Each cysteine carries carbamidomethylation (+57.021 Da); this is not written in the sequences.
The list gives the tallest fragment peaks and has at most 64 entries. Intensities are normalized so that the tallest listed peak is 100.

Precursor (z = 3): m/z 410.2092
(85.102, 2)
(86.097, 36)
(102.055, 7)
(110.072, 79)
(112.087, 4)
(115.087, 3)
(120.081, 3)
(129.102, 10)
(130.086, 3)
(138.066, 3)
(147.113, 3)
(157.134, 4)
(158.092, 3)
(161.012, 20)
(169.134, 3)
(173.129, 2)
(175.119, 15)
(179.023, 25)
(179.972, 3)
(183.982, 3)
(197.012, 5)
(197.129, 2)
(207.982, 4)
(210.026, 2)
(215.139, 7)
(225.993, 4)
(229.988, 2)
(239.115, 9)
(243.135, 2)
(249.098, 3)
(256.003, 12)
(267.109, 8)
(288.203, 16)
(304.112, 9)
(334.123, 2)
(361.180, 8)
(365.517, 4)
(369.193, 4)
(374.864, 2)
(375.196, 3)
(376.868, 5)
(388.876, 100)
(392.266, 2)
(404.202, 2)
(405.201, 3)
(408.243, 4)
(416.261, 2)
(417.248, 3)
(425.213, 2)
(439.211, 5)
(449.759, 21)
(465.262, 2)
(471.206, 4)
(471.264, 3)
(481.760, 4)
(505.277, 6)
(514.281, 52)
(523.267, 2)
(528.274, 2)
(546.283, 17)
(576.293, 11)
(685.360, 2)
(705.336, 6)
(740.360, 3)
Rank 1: HEM(ox)LREELR
ID confidence: confident
Modified residues: oxidation on M3
Theoretical neutral mass: 1227.6030 Da
Mass error: +2.2 ppm
Intensity explained: 56%
Bonds covered: 6 of 8
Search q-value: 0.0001
From protein: Pericentriolar material 1 protein (Pcm1, Q9R0L6)
Location: 827-835
Taxon: Mus musculus
Precursor neutral mass: 1227.606 Da
Peak assignments: 175.119: y1 | 288.203: y2 | 417.248: y3 | 546.283: y4 | 408.243: y6(2+) | 481.760: y7(2+) | 267.109: b2 | 471.206: b7(2+) | 158.092: y1-17 | 528.274: y4-18 | 685.360: y5-17 | 449.759: y7-64(2+) | 249.098: b2-18 | 239.115: a2 | 388.876: precursor-64(3+) | 404.202: precursor-18(3+) | 86.097: L/I immonium | 102.055: E immonium | 110.072: H immonium | 112.087: R-17 immonium

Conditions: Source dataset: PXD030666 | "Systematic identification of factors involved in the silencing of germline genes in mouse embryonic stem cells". Material from Mus musculus was analysed. Conditions of this sample: material: embryonic stem cells; genotype: Usp7 knockout; treatment: anti-USP7 immunoprecipitation; extract: USP7 immunoprecipitate. The proteins underwent trypsin digestion. Measurements were performed with Q Exactive Plus as the instrument.